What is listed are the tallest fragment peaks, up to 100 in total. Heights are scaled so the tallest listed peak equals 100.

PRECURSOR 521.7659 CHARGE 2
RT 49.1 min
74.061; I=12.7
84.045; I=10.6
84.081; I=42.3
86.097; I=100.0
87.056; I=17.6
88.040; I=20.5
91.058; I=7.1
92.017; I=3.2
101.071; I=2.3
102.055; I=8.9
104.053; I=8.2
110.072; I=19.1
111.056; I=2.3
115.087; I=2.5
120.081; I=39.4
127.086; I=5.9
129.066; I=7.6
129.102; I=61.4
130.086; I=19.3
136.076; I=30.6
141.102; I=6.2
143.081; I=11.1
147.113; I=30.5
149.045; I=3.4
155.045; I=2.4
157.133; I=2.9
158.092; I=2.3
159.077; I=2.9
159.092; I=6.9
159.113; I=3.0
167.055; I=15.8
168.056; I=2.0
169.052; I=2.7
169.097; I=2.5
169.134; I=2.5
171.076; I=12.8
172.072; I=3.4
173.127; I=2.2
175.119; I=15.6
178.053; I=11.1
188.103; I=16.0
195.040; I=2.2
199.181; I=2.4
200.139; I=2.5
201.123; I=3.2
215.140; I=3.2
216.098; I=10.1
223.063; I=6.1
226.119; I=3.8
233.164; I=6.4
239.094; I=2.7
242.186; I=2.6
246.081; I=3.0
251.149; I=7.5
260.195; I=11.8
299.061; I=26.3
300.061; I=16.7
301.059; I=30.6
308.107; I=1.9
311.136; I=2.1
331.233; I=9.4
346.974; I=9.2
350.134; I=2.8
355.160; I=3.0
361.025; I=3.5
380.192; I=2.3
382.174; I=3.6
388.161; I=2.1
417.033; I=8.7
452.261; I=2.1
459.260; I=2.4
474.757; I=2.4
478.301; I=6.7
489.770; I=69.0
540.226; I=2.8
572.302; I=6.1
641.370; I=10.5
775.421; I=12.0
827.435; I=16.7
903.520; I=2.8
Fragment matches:
74.061: imm T
84.045: imm E-H2O
84.081: imm K-NH3
86.097: imm L/I
87.056: a_1
102.055: imm E
120.081: imm F
129.102: y_1-H2O
130.086: y_1-NH3
136.076: imm Y
147.113: y_1
188.103: a_2
216.098: b_2
242.186: y_2-H2O
260.195: y_2
331.233: y_3
350.134: GEY internal
382.174: YFA internal
478.301: y_4
641.370: y_5
827.435: y_7
Leading candidate: NTGEYFALK (very strong)
Modified residues: none; Elemental formula: C48H71N11O15; Theoretical neutral mass: 1041.5131 Da; Cleavages seen: 6 of 8; Neutral mass: 1041.517 Da

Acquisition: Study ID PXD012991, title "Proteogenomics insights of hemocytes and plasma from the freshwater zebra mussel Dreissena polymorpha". Sample species: Dreissena polymorpha. Enzymatic digestion was performed using trypsin. Measured on Q Exactive.